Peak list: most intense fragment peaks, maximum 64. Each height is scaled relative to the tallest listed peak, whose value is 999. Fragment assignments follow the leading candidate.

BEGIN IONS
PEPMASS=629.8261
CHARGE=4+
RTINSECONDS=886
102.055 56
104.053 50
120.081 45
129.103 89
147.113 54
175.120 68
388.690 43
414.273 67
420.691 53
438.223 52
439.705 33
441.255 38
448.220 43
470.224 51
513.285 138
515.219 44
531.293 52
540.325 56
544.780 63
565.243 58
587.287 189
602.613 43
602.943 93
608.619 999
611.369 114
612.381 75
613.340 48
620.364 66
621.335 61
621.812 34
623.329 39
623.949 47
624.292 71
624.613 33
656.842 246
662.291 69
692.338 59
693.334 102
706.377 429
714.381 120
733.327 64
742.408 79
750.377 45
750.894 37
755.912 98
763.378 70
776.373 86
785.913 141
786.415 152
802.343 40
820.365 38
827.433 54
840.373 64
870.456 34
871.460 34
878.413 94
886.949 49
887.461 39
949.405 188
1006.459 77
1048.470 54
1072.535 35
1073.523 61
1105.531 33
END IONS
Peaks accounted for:
175.12,y1
439.71,b8++
513.29,y8++
656.84,y11++
692.34,b6
706.38,y12++
755.91,y13++
763.38,b7
1006.46,b9
1105.53,b10
Peptide call: LRDSYGADQVVATDIRSDKNHR
Assignment confidence: 90%
Calculated mass: 2515.2528 Da
Bonds covered: 8 of 21
From protein: L-threonine 3-dehydrogenase, mitochondrial (DEACI_1360, A0A8S0XVZ4)
Order not shown by the fragments: L1-G6, A12-D14, I15-H21
Another precursor seems to contribute: RQDDFASEVM[Oxidation]KEM[Oxidation]NR (3+), giving b4 515.22, y4 565.24, b5 662.29, y5 693.33, b6 733.33, b7 820.37, y6 840.37, b8 949.41, b9 1048.47

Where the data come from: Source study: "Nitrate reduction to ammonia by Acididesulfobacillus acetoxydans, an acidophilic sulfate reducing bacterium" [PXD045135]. Material from Acididesulfobacillus acetoxydans was analysed. Digest: trypsin. How were the spectra acquired? On Orbitrap Exploris 480, using HCD.